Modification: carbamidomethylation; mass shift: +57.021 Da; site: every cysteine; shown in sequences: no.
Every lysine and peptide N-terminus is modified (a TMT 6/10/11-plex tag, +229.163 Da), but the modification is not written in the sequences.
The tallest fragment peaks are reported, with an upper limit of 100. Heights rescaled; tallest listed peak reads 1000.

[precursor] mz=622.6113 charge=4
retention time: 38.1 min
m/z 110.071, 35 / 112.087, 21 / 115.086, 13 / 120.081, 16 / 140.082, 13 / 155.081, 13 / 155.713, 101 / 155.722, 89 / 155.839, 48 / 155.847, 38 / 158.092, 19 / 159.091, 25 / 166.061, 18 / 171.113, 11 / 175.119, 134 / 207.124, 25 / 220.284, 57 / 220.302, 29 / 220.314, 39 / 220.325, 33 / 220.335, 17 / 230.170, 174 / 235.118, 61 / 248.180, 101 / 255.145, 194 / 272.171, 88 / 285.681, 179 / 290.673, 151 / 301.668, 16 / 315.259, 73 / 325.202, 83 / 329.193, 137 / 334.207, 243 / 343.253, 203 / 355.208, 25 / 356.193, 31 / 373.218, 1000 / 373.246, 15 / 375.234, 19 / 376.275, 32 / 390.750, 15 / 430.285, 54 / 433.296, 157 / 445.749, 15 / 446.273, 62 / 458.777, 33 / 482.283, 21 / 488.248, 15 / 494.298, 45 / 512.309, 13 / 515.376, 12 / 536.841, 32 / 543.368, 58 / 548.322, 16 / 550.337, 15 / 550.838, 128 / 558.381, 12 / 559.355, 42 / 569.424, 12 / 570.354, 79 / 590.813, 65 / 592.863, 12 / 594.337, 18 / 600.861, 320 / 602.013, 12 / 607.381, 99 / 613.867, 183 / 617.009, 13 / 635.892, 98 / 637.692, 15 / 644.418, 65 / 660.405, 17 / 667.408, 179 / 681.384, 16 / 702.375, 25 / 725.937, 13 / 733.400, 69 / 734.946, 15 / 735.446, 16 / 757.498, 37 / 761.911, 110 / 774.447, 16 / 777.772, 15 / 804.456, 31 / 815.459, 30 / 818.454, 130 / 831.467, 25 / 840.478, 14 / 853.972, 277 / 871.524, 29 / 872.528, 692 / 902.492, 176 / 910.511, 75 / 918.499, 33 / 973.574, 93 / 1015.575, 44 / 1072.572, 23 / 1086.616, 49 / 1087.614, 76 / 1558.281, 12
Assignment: DKVDAIIGPTTSGNTLAVTR (prob. 90%)
Modifications: only the fixed ones | Formula: C102[13C]8H189N27[15N]2O35 | Precursor error: +2.0 ppm | Matched intensity: 13% | Backbone bonds with an ion: 14 of 19 | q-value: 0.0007 | Neutral mass: 2486.416 Da | Order not shown by the fragments: D1-D4, P9-T10, V18-T19
Peak labels:
112.087: immonium R-NH3
158.092: y1-NH3
175.119: y1
230.170: cleaved tag
375.234: y3
446.273: y4
458.777: b4++
494.298: b5++
550.838: b6++
559.355: y5
607.381: b7++
635.892: b8++
660.405: y6
725.937: b10-H2O++
734.946: b10++
735.446: b10++ 13C
774.447: y7
831.467: y8
918.499: y9
Probable second peptide in the scan: ISLTIDTPR (2+), giving y2 272.171, y3 373.218, b2 430.285, y4 488.248, b3 543.368, b4 644.418, y6 702.375, b5 757.498, y7 815.459, b6 872.528, y8 902.492, b7 973.574

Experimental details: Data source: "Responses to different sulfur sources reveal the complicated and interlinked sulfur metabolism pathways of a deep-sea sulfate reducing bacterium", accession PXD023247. Taxonomy: Oceanidesulfovibrio marinus. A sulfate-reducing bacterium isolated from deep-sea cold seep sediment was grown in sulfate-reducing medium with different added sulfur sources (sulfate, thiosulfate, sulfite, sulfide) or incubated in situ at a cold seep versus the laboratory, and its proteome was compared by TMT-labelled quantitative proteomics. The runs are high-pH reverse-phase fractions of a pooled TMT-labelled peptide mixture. Digested with trypsin. Acquisition details: instrument Q Exactive Plus, fragmentation HCD.